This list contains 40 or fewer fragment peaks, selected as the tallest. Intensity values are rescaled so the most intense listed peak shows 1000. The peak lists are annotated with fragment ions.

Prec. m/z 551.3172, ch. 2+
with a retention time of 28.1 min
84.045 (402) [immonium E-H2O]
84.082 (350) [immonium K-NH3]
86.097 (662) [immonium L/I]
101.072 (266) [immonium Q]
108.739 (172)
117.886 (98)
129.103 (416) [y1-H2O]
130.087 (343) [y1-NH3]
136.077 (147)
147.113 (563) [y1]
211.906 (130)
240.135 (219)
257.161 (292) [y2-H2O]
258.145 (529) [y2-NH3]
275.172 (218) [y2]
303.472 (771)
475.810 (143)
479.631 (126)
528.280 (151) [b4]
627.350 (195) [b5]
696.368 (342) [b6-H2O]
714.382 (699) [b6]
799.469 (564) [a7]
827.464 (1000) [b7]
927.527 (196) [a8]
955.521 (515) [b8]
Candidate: IREEVSIQK
P(correct): 99%
Molecular formula: C47H84N14O16
Explained intensity: 81%
Bonds covered: 5 of 8
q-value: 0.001
Source protein: GEO05313p1 (Dmel\CG1943, Q9VI56)
Position in protein: 70-78
Protein's organism: Drosophila melanogaster
Residues whose order the peaks leave open: I1-E4

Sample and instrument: Material from Drosophila melanogaster was analysed. The protease used was trypsin. Acquired on Q Exactive HF with HCD.